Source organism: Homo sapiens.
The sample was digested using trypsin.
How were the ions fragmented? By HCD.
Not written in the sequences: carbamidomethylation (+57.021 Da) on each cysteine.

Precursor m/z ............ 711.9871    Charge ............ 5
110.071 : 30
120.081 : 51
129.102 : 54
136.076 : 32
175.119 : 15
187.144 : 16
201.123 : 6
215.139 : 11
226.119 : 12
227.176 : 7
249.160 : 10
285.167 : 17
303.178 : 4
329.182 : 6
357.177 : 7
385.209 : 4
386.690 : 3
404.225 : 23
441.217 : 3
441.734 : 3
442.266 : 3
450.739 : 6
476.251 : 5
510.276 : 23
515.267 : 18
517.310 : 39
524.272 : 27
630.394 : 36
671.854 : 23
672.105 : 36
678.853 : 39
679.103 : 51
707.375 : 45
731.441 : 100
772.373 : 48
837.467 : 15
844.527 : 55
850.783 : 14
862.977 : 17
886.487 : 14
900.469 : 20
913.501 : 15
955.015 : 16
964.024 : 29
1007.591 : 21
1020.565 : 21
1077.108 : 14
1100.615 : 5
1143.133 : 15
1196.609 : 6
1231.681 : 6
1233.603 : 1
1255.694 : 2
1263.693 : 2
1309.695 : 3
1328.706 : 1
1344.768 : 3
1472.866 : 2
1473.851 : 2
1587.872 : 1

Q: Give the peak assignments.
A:
mz,ion
110.071,immonium H
120.081,immonium F
136.076,immonium Y
175.119,y(1)
187.144,internal-IT-CO
201.123,internal-LS
215.139,internal-IT
226.119,internal-PQ
227.176,internal-II
285.167,b(3)
303.178,y(2)
357.177,internal-GEGI
386.690,b(7) 2+
404.225,y(3)
441.734,b(8)-H2O 2+
450.739,b(8) 2+
510.276,b(5)
515.267,b(9)-H2O 2+
517.310,y(4)
524.272,b(9) 2+
630.394,y(5)
731.441,y(6)
772.373,b(7)
844.527,y(7)
862.977,y(14) 2+
900.469,b(8)
913.501,y(15) 2+
955.015,y(16)-H2O 2+
964.024,y(16) 2+
1007.591,y(8)
1020.565,y(17) 2+
1077.108,y(18) 2+
1231.681,y(10)
1233.603,b(11)
1344.768,y(11)
1472.866,y(12)

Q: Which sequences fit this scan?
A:
1. AGRPQFDKFGEGIIITTHDKLSHYLTLLTQR [confident, 99%]

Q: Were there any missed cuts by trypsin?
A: 2; cleavage was missed after K8 and K20.